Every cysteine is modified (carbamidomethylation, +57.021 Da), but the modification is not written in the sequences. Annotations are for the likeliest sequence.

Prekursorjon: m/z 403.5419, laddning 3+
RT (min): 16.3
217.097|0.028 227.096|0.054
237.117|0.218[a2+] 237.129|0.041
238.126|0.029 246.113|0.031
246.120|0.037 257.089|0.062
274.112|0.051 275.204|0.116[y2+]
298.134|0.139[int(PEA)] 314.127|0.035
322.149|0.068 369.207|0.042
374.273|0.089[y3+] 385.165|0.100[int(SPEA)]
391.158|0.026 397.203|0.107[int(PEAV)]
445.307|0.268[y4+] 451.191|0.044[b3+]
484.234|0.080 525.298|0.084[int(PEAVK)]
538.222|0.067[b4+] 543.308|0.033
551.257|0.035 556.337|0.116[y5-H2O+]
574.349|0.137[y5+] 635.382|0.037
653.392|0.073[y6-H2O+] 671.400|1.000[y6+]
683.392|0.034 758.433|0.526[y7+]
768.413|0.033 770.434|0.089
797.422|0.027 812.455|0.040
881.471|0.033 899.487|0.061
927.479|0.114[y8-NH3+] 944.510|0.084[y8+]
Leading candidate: TYWSPEAVKK (99%)
PTMs: none; Elemental formula: C57H85N13O16; Theoretical neutral mass: 1207.6237 Da; Explained intensity: 77%; Bonds covered: 7 of 9; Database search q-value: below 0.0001; Observed mass: 1207.604 Da; Residues the ladder does not order: T1-Y2

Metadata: For digestion, trypsin was used.